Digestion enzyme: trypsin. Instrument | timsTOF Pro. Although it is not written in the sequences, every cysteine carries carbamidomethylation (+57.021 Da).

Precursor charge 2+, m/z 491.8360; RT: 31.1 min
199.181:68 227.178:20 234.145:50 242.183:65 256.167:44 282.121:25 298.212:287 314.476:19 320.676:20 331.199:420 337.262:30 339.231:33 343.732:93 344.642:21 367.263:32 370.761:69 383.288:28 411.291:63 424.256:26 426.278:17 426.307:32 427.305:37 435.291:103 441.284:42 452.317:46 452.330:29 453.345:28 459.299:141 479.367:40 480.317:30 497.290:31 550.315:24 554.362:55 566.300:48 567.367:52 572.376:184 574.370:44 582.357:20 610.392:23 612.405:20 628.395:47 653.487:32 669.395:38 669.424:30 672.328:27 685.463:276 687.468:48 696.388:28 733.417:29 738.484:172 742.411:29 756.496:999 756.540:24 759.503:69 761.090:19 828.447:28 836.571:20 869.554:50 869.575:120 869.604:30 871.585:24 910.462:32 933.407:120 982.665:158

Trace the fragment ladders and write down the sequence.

The neutral mass is 981.657 Da for the 2+ precursor at m/z 491.8360.

Here is the y series, read from the C-terminus and starting from water plus a proton (19.018):
y2 234.145: +215.127 = a gap that fits K + S (order open)
y3 331.199: +97.054 = P
y4 459.299: +128.100 = K
y5 572.376: +113.077 = L/I
y6 685.463: +113.087 = L/I
y7 756.496: +71.033 = A
y8 869.575: +113.079 = L/I
From the final y ion to the whole peptide (MH+): 113.09 = L/I

Starting from a proton (1.007), the b series reads from the N-terminus:
b2 227.178: +226.171 = a gap consistent with L/I + L/I
b3 298.212: +71.034 = A
b4 411.291: +113.079 = L/I
b? 836.571: +425.280 = a gap of unknown composition
From the final b ion to the whole peptide (MH+ minus water): 128.08 = K

Across the two ladders, b 836.571 to the complement of y 234.145: 87.04 = S

The peptide that matches is ILALLKPSK, with a calculated mass of 981.659 Da. The masses do not tell L from I, so that choice is not read from the ladders.

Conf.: 0.99
Annotation:
- 199.18: a2
- 227.18: b2
- 234.15: y2
- 298.21: b3
- 331.20: y3
- 411.29: b4
- 426.31: int(ALLK)
- 435.29: y8²⁺
- 441.28: y4-H2O
- 459.30: y4
- 554.36: y5-H2O
- 572.38: y5
- 685.46: y6
- 738.48: y7-H2O
- 756.50: y7
- 836.57: b8
- 869.58: y8
- 982.67: precursor